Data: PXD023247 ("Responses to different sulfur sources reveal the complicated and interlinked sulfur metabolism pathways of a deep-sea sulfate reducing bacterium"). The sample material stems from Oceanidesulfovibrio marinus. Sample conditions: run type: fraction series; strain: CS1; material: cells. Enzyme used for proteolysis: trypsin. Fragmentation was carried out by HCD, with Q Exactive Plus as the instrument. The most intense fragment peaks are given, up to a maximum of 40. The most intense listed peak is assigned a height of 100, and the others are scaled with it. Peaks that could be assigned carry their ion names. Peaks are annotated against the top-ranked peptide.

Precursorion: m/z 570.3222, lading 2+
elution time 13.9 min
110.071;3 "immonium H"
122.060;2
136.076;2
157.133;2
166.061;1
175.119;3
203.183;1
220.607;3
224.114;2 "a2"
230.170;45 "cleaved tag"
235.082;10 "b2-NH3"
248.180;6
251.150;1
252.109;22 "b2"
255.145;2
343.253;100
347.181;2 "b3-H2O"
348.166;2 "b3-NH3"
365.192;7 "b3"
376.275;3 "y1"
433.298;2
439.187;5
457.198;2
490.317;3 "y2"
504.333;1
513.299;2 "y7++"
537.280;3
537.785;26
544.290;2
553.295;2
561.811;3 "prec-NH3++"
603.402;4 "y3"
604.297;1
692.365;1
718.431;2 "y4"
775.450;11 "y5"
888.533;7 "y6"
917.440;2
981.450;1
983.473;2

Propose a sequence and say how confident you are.
  NHLGDLNK[TMT6plex] (99%)

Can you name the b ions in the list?
b2 and b3.

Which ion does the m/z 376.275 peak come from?
Ion y1 is the peak at m/z 376.275: the last residue (K), charge 1+.